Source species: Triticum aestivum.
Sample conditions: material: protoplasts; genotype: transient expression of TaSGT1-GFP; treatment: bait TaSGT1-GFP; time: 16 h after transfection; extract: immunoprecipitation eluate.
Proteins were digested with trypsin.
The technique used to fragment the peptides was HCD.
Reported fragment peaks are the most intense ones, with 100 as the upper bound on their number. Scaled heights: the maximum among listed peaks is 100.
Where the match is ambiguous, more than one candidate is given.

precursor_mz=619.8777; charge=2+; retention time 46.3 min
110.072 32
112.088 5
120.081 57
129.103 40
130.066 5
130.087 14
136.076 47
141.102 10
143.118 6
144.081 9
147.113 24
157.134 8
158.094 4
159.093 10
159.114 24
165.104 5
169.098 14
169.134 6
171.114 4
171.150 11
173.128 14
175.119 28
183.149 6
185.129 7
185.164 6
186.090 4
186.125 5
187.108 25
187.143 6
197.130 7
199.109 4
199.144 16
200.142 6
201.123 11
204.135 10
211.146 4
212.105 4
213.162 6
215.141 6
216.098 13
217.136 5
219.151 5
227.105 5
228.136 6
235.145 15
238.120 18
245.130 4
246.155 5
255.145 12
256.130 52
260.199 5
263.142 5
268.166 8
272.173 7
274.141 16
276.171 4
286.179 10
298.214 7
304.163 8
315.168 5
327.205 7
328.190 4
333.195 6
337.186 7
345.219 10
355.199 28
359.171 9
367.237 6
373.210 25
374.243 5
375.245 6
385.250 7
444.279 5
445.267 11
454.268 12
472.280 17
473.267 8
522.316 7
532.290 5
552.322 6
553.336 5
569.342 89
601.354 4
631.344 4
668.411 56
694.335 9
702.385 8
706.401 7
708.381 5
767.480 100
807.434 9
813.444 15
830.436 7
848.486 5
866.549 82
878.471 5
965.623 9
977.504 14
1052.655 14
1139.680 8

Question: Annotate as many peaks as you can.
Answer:
ion	m/z
y1	175.119
y2	272.173
y5	569.342
y6	668.411
y8	866.549
y9	965.623
y10	1052.655
y11	1139.680
b2	187.108
b3	274.141
b4	373.210
b5	472.280
y1-NH3	158.094
y2-NH3	255.145
y5-NH3	552.322
b2-H2O	169.098
b3-H2O	256.130
b4-H2O	355.199
b5-H2O	454.268
b6-H2O	553.336
a2	159.114
internal VP-CO	169.134
internal VV-CO	171.150
internal SL-CO	173.128
internal LP-CO	183.149
internal VP	197.130
internal VV	199.144
internal SL	201.123
internal LP	211.146
internal SVV-H2O	268.166
internal SVV	286.179
internal VVV	298.214
Imm-R-NH3	112.088

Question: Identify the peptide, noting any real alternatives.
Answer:
- VSSVVVVPSLPR (prob. 0.99)

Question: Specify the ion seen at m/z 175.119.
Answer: Peak m/z 175.119 -> y1: the last residue (R), charge 1+.